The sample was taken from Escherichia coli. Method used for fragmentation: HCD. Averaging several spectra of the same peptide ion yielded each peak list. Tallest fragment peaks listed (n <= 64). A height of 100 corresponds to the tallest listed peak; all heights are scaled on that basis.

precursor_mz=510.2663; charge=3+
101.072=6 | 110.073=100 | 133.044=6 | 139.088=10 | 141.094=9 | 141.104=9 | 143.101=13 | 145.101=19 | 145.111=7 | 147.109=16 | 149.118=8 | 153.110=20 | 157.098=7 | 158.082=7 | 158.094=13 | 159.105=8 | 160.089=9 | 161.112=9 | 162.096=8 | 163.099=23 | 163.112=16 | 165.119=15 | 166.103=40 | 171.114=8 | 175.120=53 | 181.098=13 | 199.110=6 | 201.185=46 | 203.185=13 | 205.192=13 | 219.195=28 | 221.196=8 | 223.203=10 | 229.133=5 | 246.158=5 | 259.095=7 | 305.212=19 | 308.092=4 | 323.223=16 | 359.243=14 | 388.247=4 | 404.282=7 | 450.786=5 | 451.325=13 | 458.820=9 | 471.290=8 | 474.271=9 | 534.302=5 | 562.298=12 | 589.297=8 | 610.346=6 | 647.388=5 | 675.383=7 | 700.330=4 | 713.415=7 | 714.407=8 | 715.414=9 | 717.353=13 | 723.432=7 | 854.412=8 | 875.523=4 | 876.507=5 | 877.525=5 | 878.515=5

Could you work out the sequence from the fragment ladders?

The precursor is at m/z 510.2663, its charge is 3+, and its neutral mass is 1527.777 Da.

Here is the y series, read from the C-terminus and starting from water plus a proton (19.018):
y1 175.120: +156.102 = R
y2 246.158: +71.038 = A
y3 359.243: +113.085 = L/I
y4 474.271: +115.028 = D
y5 589.297: +115.026 = D
y6 717.353: +128.056 = Q
y7 854.412: +137.059 = H
What remains between the final y ion and the whole peptide (MH+)? 674.37 = an unassigned stretch

The b-ion series, read from the N-terminus, with a start of 1.007 (one proton):
b2 562.298: +561.291 = tentatively E + Q, after taking off the terminal +304.21, order unknown
b3 675.383: +113.085 = L/I

Putting the steps together: <561.291>LHQDDLAR. This is not a full sequence. L stands for leucine or isoleucine, which have the same mass.

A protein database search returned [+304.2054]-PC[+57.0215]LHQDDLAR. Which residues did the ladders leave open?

561.291: [+304.2054]-PC[+57.0215], 561.289 by calculation
Calculated mass 1527.777 Da; observed 1527.777 Da.

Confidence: confident, 99%
Assigned peaks: y1 (175.120) | y2 (246.158) | y3 (359.243) | y4 (474.271) | y5 (589.297) | y6 (717.353) | y7 (854.412) | b2 (562.298) | b3 (675.383) | y1-17 (158.094) | y2-17 (229.133) | y6-17 (700.330) | a2 (534.302) | a3 (647.388) | immonium Q (101.072) | immonium H (110.073) | immonium C(cam) (133.044) | tag ion (305.212)